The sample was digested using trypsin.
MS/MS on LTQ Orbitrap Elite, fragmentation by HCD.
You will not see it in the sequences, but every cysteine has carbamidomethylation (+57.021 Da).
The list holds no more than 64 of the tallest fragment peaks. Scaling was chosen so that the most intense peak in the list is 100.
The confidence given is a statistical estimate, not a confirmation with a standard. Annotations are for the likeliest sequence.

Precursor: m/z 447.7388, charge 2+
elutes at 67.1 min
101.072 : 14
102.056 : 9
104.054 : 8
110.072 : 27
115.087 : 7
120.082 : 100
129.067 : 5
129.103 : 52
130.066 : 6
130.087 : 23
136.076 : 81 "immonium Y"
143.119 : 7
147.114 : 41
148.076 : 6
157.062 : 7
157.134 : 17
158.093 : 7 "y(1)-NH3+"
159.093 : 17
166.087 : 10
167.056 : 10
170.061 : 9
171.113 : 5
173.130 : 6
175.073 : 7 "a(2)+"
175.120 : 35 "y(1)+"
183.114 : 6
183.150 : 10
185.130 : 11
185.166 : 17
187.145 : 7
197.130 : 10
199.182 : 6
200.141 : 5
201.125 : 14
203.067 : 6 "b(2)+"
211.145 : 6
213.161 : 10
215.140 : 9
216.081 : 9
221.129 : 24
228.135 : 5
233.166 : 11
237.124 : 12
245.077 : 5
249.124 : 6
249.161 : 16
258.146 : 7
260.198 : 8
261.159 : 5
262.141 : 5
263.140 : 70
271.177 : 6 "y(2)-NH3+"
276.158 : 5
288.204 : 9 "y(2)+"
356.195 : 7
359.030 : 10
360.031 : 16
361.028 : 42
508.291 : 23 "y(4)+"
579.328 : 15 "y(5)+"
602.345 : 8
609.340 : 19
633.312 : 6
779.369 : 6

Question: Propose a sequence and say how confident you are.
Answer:
- SDLAGYLR (0.98)

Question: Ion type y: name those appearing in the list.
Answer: y1, y2, y4 and y5.

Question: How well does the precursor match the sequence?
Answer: The theoretical m/z is 447.7376, which gives an error of +2.6 ppm.

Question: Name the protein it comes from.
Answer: Tafazzin family protein (TAZ1, A0A1D8PIG7), residues 336 to 343.

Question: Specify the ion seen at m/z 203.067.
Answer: m/z 203.067: b(2)+, the first 2 residues (SD), charge 1+.